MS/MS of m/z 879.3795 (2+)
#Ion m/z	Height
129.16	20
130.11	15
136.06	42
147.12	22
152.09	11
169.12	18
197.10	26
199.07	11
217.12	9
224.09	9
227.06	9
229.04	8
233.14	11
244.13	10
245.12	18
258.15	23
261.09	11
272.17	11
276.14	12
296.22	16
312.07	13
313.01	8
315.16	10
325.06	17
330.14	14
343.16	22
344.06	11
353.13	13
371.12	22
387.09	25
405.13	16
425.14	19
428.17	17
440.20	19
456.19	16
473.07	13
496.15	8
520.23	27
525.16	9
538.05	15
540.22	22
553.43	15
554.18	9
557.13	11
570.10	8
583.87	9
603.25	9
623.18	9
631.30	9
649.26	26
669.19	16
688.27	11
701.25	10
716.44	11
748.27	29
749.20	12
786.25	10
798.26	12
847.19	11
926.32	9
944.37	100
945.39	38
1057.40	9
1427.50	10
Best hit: YPS[Phospho]GSEIPVVEDEEK
ID confidence: leaning
Not ruled out: YPSGS[Phospho]EIPVVEDEEK, doubtful
Positional isomers that this scan does not fully resolve.
Source protein: Supervillin (Svil, Q8K4L3); Location: 630-644; Observed mass: 1756.744 Da
Assigned peaks (first sequence): 147.12 is y1 +K; 276.14 is y2 +E; 405.13 is y3 +E; 520.23 is y4 +D; 649.26 is y5 +E; 748.27 is y6 +V; 847.19 is y7 +V; 944.37 is y8 +P; 473.07 is y8^2+; 1057.40 is y9 +I; 261.09 is b2 +YP; 428.17 is b3 +S[Phospho]; 701.25 is b6 +GSE; 129.16 is y1-H2O; 258.15 is y2-H2O; 631.30 is y5-H2O; 330.14 is b3-H3PO4; 603.25 is b6-H3PO4; 716.44 is b7-H3PO4; 233.14 is a2; 387.09 is b4-H3PO4 or y3-H2O; 749.20 is y6 M+1; 945.39 is y8 M+1

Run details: Sample origin: Mus musculus. The study asks how the cytoskeletal protein betaIV-spectrin regulates sprouting angiogenesis and VEGF receptor 2 signaling. Proteomes and phosphoproteomes of control and betaIV-spectrin knockdown (shRNA) mouse embryonic endothelial cells were compared by label-free LC-MS/MS. Conditions of this sample: material: endothelial cells; extract: phosphopeptide enrichment, TiO2. Spectrometer: Orbitrap Fusion Lumos. The fragment scans are low resolution (about ±0.5 m/z).